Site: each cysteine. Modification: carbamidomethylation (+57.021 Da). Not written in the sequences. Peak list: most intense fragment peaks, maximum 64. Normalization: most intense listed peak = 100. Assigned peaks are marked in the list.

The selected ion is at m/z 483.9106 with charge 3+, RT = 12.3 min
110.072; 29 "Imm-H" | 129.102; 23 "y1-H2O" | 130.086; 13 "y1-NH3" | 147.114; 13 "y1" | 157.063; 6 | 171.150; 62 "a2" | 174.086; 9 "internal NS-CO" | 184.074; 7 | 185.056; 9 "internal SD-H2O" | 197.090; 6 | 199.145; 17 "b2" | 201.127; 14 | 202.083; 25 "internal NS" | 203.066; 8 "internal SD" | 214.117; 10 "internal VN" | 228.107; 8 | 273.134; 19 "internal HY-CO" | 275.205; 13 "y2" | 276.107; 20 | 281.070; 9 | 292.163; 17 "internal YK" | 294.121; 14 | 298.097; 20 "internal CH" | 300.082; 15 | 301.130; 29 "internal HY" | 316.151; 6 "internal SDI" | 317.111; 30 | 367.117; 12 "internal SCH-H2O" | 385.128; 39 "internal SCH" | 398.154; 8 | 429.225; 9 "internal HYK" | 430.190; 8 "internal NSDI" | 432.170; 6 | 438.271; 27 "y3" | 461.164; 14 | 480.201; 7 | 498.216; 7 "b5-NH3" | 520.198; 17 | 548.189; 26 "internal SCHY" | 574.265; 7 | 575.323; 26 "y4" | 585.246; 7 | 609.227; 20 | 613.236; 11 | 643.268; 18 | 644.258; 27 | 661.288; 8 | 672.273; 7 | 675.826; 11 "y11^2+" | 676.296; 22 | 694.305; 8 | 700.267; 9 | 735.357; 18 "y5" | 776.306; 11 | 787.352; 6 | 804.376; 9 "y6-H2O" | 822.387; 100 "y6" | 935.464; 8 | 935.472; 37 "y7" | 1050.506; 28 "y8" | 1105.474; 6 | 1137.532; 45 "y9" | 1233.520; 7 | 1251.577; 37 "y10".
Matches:
#1 VVNSDISCHYKK | 0.99
Calculated monoisotopic mass: 1448.7082 Da | Explained intensity: 68% | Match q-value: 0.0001 | Protein's organism: Oryctolagus cuniculus

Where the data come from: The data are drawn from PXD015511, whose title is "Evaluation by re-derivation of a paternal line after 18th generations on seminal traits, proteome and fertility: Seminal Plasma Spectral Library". Sample origin: Oryctolagus cuniculus. Conditions of this sample: strain: paternal line R; material: seminal plasma; extract: 1D SDS-PAGE gel slices, in-gel trypsin digest. Proteins were digested with trypsin. The instrument was TripleTOF 5600.